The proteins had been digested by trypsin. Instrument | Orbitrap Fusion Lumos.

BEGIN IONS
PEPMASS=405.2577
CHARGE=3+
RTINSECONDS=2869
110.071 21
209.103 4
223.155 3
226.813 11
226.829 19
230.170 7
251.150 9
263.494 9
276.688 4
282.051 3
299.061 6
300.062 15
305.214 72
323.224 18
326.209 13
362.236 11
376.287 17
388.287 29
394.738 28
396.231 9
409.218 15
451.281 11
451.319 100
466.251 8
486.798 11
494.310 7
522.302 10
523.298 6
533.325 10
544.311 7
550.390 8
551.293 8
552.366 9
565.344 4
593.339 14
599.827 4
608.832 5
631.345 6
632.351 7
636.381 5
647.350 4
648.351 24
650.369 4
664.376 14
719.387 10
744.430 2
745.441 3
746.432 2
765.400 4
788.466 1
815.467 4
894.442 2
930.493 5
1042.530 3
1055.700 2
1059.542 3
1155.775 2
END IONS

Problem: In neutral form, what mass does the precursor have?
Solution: It is 1212.751 Da, since (m/z − 1.00728) × 3 gives that value.

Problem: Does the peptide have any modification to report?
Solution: Yes (a TMTpro tag on K9).

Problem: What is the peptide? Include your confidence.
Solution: GTLHIAAVK[+304.2071]
Probability correct: 0.99

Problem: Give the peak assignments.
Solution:
H immonium: 110.071
cleaved tag: 305.214
b4: 409.218
y1: 451.319
a5: 494.310
b5: 522.302
y2: 550.390
a6: 565.344
b6: 593.339
a7: 636.381
b7: 664.376

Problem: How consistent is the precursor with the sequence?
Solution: Expected m/z 405.2578; deviation -0.2 ppm.